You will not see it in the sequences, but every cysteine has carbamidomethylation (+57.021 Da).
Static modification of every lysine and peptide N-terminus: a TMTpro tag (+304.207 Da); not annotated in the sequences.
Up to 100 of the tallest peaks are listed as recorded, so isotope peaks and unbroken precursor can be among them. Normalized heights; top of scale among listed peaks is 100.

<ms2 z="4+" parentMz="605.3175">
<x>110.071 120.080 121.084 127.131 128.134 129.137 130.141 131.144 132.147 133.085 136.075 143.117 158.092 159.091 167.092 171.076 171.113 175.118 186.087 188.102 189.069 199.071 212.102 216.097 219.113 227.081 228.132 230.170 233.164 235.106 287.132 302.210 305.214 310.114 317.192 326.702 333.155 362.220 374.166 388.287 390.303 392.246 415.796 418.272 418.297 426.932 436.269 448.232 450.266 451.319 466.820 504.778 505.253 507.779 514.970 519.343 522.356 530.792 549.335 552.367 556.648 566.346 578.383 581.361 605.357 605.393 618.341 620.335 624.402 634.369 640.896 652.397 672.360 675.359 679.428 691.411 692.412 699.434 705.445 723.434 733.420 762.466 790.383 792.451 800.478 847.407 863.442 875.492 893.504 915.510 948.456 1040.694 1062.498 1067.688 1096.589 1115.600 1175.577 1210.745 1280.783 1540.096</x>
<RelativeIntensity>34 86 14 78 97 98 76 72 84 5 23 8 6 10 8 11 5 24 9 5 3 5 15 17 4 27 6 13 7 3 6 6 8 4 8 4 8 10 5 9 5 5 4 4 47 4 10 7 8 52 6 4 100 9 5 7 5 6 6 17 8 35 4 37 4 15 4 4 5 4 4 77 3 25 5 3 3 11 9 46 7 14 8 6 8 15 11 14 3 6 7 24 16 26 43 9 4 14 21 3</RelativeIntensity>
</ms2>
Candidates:
1. IYAASTNAFINTGDGLGMAAR (near certain)
Formula: C99[13C]7H169N27[15N]2O33S
Monoisotopic mass: 2417.2334 Da
Measured neutral mass: 2417.241 Da
Order not shown by the fragments: S5-A8
Interpreted peaks: imm. F at 120.080, imm. F isotope at 121.084, reporter ion at 127.131, reporter ion at 128.134, reporter ion at 129.137, reporter ion at 130.141, reporter ion at 131.144, reporter ion at 132.147, imm. Y at 136.075, GL-CO internal at 143.117, y1-NH3 at 158.092, GL internal at 171.113, y1 at 175.118, NA internal at 186.087, TN-CO internal at 188.102, GM internal at 189.069, TN internal at 216.097, AF internal at 219.113, IN internal at 228.132, YA internal at 235.106, TNA internal at 287.132, intact tag at 305.214, y3 at 317.192, NAF internal at 333.155, ASTN internal at 374.166, a1 at 390.303, b1 at 418.297, y4 at 448.232, y5 at 505.253, b2 at 581.361, y6 at 618.341, a3 at 624.402, b3 at 652.397, y7 at 675.359, b4 at 723.434, y8 at 790.383, b5-H2O at 792.451, y9 at 847.407, b6-H2O at 893.504, y10 at 948.456, y11 at 1062.498, b8 at 1096.589, y12 at 1175.577

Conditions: Proteins were digested with trypsin. For these measurements the instrument was Orbitrap Exploris 480. These are deconvoluted peaks, so an ion of higher charge, the precursor included, can appear at its 1+ m/z.